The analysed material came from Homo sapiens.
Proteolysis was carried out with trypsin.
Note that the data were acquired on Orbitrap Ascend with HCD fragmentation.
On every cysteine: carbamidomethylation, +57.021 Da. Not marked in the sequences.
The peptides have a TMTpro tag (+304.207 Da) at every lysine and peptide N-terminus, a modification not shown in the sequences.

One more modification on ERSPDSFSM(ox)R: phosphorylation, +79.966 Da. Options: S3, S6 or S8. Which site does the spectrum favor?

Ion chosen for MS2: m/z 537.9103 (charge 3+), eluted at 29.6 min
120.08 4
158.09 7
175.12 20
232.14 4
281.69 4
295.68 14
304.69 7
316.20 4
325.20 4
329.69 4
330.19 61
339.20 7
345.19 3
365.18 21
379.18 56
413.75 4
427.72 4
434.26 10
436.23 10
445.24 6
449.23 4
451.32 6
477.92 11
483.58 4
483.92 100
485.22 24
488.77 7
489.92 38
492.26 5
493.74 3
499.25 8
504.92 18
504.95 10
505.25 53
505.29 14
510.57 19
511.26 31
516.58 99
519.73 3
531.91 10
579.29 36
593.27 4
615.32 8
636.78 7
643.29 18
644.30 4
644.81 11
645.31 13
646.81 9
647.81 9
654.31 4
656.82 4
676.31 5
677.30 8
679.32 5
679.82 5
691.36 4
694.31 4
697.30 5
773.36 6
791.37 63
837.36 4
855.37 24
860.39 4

The modification resides on S3; written in full, ERS(ph)PDSFSM(ox)R. Ion evidence (b3 2+ at 379.18, b5 2+ at 485.22 and y7 at 855.37) fits S3, not S6. With the modification on S3 there is a fit to b3 2+ at 379.18, b5 2+ at 485.22 and y7 at 855.37; with it on S8 there is not.

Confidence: high
Assigned peaks: immonium F (120.08); y1-NH3 (158.09); y1 (175.12); b2 2+ (295.68); b3-H3PO4 2+ (330.19); y3-CH4SO (345.19); b3 2+ (379.18); b1 (434.26); b5-H3PO4 2+ (436.23); b5 2+ (485.22); y4-CH4SO (492.26); p-H3PO4 3+ (505.25); p-CH4SO 3+ (516.58); b6-H2O 2+ (519.73); p-H2O 3+ (531.91); y5-CH4SO (579.29); b7-H2O 2+ (593.27); b8-H2O 2+ (636.78); y5 (643.29); y7-CH4SO (791.37); y7-H2O (837.36); y7 (855.37)